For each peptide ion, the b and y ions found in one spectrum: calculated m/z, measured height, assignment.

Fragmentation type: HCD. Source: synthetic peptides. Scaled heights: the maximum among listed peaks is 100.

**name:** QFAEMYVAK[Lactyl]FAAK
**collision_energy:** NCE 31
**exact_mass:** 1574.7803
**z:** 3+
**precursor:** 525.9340
m/z,intensité,attribution
147.113,46,y1
218.150,49,y2
276.134,17,b2
289.187,30,y3
347.171,8,b3
354.208,11,y6 2+
403.742,7,y7 2+
436.255,34,y4
476.214,12,b4
550.794,1,y9 2+
570.773,3,b9 2+
607.254,13,b5
615.315,3,y10 2+
636.372,35,y5
644.308,7,b10 2+
707.409,100,y6
770.318,18,b6
806.477,32,y7
869.386,4,b7
969.540,9,y8
1140.539,6,b9
END

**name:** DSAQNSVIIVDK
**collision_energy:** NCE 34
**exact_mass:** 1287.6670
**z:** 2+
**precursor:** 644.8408
m/z,intensité,attribution
147.113,33,y1
203.066,41,b2
262.140,89,y2
274.103,19,b3
361.208,84,y3
402.162,9,b4
474.292,85,y4
516.205,4,b5
587.376,66,y5
603.237,4,b6
686.445,27,y6
702.305,3,b7
773.477,54,y7
887.520,100,y8
1015.578,27,y9
1086.615,10,y10
END

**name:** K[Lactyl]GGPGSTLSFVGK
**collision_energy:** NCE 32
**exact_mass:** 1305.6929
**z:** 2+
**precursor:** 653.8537
m/z,intensité,attribution
147.113,27,y1
204.134,78,y2
258.145,54,b2
303.203,38,y3
315.166,100,b3
385.706,2,b8 2+
412.219,4,b4
450.271,25,y4
469.241,6,b5
496.774,25,y10 2+
525.285,11,y11 2+
537.303,41,y5
556.273,6,b6
580.801,2,b12 2+
650.387,15,y6
657.320,1,b7
751.435,20,y7
770.404,4,b8
838.467,22,y8
857.436,3,b9
895.488,24,y9
992.541,60,y10
1004.505,4,b10
1049.563,39,y11
1103.573,4,b11
1106.584,45,y12
1160.595,2,b12
END

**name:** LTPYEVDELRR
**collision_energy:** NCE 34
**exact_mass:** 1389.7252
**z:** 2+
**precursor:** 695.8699
m/z,intensité,attribution
175.119,21,y1
215.139,6,b2
331.220,1,y2
344.690,1,y5 2+
394.225,7,y6 2+
444.304,4,y3
458.746,2,y7 2+
540.278,4,y8 2+
573.347,17,y4
588.804,100,y9 2+
604.298,1,b5
639.328,15,y10 2+
688.374,4,y5
787.442,4,y6
818.393,1,b7
916.485,4,y7
1079.548,3,y8
1176.601,12,y9
1216.621,5,b10
END

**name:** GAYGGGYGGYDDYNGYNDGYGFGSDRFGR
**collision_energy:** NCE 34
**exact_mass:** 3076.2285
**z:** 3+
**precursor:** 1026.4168
m/z,intensité,attribution
175.119,48,y1
232.140,18,y2
292.129,15,b3
349.151,18,b4
379.209,32,y3
397.699,13,y7 2+
463.194,13,b6
535.310,51,y4
609.786,100,y11 2+
667.300,20,y12 2+
724.321,29,y13 2+
891.385,15,y16 2+
972.917,91,y17 2+
1030.430,79,y18 2+
1087.944,33,y19 2+
1197.986,39,y21 2+
1218.565,66,y11
1226.497,89,y22 2+
1308.028,21,y23 2+
1336.539,24,y24 2+
1365.050,45,y25 2+
1393.561,47,y26 2+
END

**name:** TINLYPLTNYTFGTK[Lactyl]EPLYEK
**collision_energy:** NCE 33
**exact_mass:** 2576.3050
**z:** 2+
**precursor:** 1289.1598
m/z,intensité,attribution
147.113,5,y1
215.139,26,b2
276.155,6,y2
329.182,100,b3
439.219,15,y3
442.266,30,b4
552.303,2,y4
605.329,6,b5
649.356,56,y5
778.398,10,y6
978.514,9,y7
1079.562,5,y8
1136.583,21,y9
1283.652,10,y10
1384.699,9,y11
1547.763,4,y12
1661.806,3,y13
1762.853,4,y14
1972.990,11,y16
END

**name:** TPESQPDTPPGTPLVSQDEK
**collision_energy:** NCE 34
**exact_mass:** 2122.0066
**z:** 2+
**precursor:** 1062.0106
m/z,intensité,attribution
147.113,20,y1
199.108,34,b2
328.150,43,b3
415.182,18,b4
543.241,31,b5
606.273,64,y5
856.368,19,b8
915.478,100,y8
1170.600,46,y11
1267.653,98,y12
1580.780,40,y15
END

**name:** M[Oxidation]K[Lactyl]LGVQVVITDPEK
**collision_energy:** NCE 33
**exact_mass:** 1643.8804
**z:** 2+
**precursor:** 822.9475
m/z,intensité,attribution
147.113,14,y1
276.155,5,y2
348.159,99,b2
373.208,85,y3
422.733,2,b7 2+
461.243,66,b3
488.235,16,y4
518.264,16,b4
589.283,37,y5
617.333,10,b5
702.367,33,y6
745.391,7,b6
801.435,32,y7
844.460,7,b7
900.504,24,y8
943.528,5,b8
1028.562,51,y9
1127.631,17,y10
1184.652,100,y11
1297.736,66,y12
1497.852,3,y13
END

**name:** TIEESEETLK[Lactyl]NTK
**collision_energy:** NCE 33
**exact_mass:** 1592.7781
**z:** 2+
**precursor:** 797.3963
m/z,intensité,attribution
147.113,16,y1
215.139,100,b2
248.160,13,y2
344.182,28,b3
362.203,63,y3
473.224,10,b4
560.256,7,b5
562.320,79,y4
675.404,33,y5
689.299,5,b6
776.451,59,y6
818.341,5,b7
905.494,42,y7
919.389,3,b8
1034.536,29,y8
1121.568,68,y9
1232.589,13,b10
1250.611,39,y10
1379.654,68,y11
END

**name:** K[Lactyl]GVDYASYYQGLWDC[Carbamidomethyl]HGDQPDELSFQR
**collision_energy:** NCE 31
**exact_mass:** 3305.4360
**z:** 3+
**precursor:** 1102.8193
m/z,intensité,attribution
175.119,28,y1
258.145,63,b2
303.178,23,y2
357.213,100,b3
390.206,1,y6 2+
397.190,1,b7 2+
472.240,71,b4
560.253,21,b9 2+
635.304,14,b5
650.362,6,y5
706.341,12,b6
714.829,4,y12 2+
779.405,17,y6
793.373,8,b7
802.375,4,b13 2+
859.888,3,b14 2+
894.432,3,y7
956.436,3,b8
991.484,28,y8
1036.944,7,b17 2+
1119.499,1,b9
1119.543,8,y9
1247.558,4,b10
1291.591,22,y11
1304.579,1,b11
1428.650,5,y12
1429.106,6,b24 2+
1475.622,1,y24 2+
1502.640,3,b25 2+
1553.667,10,y26 2+
END

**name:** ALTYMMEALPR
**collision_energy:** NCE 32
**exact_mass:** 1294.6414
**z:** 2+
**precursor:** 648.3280
m/z,intensité,attribution
175.119,44,y1
185.128,82,b2
272.172,68,y2
286.176,40,b3
385.256,21,y3
424.212,3,y7 2+
449.239,4,b4
456.293,35,y4
580.280,4,b5
585.336,50,y5
711.320,3,b6
716.376,85,y6
840.363,3,b7
847.416,100,y7
1010.480,59,y8
1024.484,1,b9
1111.527,72,y9
END

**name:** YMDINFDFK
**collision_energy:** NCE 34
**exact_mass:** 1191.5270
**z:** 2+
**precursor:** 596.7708
m/z,intensité,attribution
147.113,21,y1
294.181,62,y2
295.111,13,b2
392.205,2,y6 2+
409.208,27,y3
410.138,29,b3
556.277,24,y4
670.320,40,y5
783.404,30,y6
898.430,100,y7
1029.471,37,y8
END

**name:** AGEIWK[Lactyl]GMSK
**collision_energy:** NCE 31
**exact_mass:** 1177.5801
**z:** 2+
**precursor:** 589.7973
m/z,intensité,attribution
129.066,52,b2
147.113,22,y1
234.145,17,y2
258.108,85,b3
365.185,8,y3
371.193,14,b4
404.705,9,y6 2+
422.207,57,y4
461.247,6,y7 2+
473.229,4,b8 2+
557.272,4,b5
622.323,56,y5
757.388,2,b6
808.402,100,y6
814.409,2,b7
921.486,34,y7
945.450,1,b8
1050.529,6,y8
1107.550,10,y9
END

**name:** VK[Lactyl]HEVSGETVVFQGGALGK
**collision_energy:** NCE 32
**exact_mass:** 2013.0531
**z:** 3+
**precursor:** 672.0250
m/z,intensité,attribution
147.113,91,y1
159.113,2,y3 2+
204.134,37,y2
300.192,20,b2
315.682,4,y7 2+
333.184,47,b5 2+
388.255,4,y4
389.216,21,y8 2+
438.751,5,y9 2+
445.277,11,y5
469.733,6,b8 2+
488.285,62,y10 2+
502.298,100,y6
520.256,23,b9 2+
566.293,20,b4
569.791,6,b10 2+
630.357,18,y7
665.362,14,b5
752.394,21,b6
777.425,74,y8
785.399,14,b14 2+
809.415,14,b7
813.910,5,b15 2+
876.494,48,y9
934.481,2,b18 2+
938.458,21,b8
975.562,14,y10
1039.505,24,b9
1076.610,9,y11
1138.574,11,b10
1237.642,7,b11
END